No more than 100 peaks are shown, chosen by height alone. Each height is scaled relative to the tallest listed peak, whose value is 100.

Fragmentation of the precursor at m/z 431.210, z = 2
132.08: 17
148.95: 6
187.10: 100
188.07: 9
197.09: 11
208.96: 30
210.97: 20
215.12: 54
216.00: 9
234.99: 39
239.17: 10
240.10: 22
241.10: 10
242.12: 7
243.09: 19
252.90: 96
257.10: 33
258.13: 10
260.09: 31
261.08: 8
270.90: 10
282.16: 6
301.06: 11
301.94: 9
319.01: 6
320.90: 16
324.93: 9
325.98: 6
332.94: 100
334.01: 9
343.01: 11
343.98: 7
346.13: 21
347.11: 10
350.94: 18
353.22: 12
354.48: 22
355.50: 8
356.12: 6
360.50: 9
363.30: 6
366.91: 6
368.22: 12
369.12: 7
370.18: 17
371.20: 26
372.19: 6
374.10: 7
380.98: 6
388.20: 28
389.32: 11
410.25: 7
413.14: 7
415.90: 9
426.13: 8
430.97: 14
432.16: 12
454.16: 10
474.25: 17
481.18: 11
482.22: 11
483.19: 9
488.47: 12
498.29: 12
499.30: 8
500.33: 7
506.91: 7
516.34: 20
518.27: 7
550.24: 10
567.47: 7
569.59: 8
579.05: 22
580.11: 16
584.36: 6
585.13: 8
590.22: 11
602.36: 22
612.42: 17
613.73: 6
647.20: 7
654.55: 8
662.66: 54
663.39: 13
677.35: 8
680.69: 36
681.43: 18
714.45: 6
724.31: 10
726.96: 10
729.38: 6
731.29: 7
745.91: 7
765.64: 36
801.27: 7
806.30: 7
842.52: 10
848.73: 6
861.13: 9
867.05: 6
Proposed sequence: DVMQQQL (confident)
Mods: none
Explained intensity: 24%
Bonds covered: 5 of 6
Protein's organism: Homo sapiens
Cleavage: one end was not made by the enzyme
Order taken from the database: D1-V2
Peak annotations: y1 (132.08), a2 (187.10), b2-H2O (197.09), b2 (215.12), y2-NH3 (243.09), y2 (260.09), b3 (346.13), y3-H2O (370.18), y3-NH3 (371.20), y3-NH3 iso1 (372.19), y3 (388.20), b4 (474.25), y4 (516.34), b5-H2O (584.36), y6-NH3 (729.38)

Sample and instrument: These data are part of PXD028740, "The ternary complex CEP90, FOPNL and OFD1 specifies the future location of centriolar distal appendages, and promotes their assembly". organism=Homo sapiens. Recorded for this sample: strain: HEK293 Flp-In T-REx; material: centrosome-nucleus complexes; extract: streptavidin pull-down (BioID). Digestion enzyme: trypsin. Instrument = Orbitrap Fusion; fragmentation = CID. The fragment scans are low resolution (about ±0.5 m/z).